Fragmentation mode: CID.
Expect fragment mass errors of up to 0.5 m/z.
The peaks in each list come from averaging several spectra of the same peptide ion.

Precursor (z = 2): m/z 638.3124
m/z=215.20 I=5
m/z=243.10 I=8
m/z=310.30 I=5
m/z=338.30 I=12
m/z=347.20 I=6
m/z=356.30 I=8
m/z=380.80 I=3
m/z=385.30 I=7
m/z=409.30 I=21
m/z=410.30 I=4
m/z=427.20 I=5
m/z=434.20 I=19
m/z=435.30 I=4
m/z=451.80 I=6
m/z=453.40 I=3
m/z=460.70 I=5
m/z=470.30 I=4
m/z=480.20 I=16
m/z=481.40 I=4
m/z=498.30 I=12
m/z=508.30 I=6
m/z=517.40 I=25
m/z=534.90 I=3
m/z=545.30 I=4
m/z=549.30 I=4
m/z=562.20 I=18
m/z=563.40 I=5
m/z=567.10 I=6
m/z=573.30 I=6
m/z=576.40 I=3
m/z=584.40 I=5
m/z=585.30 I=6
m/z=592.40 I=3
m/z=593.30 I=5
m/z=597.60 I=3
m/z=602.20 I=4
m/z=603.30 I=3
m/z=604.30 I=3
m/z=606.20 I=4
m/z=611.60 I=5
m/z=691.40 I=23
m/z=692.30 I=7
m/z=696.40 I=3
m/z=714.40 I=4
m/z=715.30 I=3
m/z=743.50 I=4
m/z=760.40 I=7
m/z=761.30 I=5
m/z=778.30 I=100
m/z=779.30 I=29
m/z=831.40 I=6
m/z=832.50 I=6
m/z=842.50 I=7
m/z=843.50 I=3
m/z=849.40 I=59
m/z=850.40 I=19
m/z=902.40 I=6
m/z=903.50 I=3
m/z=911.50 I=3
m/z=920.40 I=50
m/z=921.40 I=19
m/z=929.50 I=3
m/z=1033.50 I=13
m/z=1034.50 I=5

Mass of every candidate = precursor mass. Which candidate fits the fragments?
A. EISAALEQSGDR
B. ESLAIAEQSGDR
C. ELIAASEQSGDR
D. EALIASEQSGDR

ELIAASEQSGDR, choice C. Matched b and y ions: 12 for A, 9 for B, 19 for C and 14 for D.

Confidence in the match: high
Peak identities:
215.20 → a2
243.10 → b2
338.30 → b3-H2O
347.20 → y3
356.30 → b3
409.30 → b4-H2O
410.30 → b4-H2O+i
427.20 → b4
434.20 → y4
435.30 → y4+i
460.70 → y9(2+)
470.30 → a5
480.20 → b5-H2O
481.40 → b5-H2O+i
498.30 → b5
517.40 → y10(2+)
545.30 → y5-NH3
562.20 → y5
585.30 → b6
691.40 → y6
692.30 → y6+i
696.40 → b7-H2O
714.40 → b7
760.40 → y7-H2O
778.30 → y7
779.30 → y7+i
831.40 → y8-H2O
842.50 → b8
843.50 → b8+i
849.40 → y8
850.40 → y8+i
902.40 → y9-H2O
903.50 → y9-H2O+i
911.50 → b9-H2O
920.40 → y9
921.40 → y9+i
929.50 → b9
1033.50 → y10
1034.50 → y10+i